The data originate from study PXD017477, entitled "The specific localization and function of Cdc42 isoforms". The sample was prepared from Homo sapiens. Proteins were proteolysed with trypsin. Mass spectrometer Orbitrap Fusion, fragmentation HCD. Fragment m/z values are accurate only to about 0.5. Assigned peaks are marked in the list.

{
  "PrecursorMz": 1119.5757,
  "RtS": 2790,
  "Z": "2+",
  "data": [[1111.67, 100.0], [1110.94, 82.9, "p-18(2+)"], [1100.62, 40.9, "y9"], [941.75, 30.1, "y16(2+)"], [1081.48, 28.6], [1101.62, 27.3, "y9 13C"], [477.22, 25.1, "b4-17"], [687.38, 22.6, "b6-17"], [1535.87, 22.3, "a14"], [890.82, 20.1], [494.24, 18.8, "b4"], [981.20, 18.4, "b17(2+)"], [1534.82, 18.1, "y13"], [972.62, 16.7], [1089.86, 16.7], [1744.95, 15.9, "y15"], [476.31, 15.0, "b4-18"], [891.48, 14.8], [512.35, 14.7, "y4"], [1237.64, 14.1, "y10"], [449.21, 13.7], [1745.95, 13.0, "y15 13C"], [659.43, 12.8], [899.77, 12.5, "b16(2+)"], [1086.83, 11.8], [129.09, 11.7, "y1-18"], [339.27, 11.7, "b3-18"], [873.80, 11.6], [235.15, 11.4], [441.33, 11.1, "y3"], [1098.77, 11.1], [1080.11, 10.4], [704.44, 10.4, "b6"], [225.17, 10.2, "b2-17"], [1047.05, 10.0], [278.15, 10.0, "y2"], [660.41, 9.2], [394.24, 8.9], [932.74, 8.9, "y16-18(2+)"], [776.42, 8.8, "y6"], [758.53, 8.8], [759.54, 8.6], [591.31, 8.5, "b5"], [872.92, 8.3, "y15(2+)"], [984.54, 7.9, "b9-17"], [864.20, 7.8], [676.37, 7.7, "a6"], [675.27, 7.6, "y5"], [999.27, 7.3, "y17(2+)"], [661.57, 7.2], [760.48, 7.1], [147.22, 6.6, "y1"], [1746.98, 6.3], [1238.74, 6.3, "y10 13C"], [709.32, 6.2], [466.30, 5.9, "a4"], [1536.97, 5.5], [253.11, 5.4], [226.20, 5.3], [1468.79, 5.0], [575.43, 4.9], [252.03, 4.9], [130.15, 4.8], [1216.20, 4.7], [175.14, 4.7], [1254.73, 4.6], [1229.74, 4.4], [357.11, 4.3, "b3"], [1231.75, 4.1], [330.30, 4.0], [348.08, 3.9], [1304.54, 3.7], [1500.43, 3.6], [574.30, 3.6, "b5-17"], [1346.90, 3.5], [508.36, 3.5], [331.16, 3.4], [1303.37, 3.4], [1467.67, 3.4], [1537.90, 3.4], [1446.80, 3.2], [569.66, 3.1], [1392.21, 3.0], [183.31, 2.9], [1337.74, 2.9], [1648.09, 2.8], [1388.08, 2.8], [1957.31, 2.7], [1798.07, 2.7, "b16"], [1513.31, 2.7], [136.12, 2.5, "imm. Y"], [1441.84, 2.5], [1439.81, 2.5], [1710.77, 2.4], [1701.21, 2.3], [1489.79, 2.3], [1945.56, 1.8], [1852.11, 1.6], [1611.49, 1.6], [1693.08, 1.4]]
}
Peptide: QLDHPLPTVHPQVTYAYMK
Estimated probability: 99%
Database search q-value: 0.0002
Species: Homo sapiens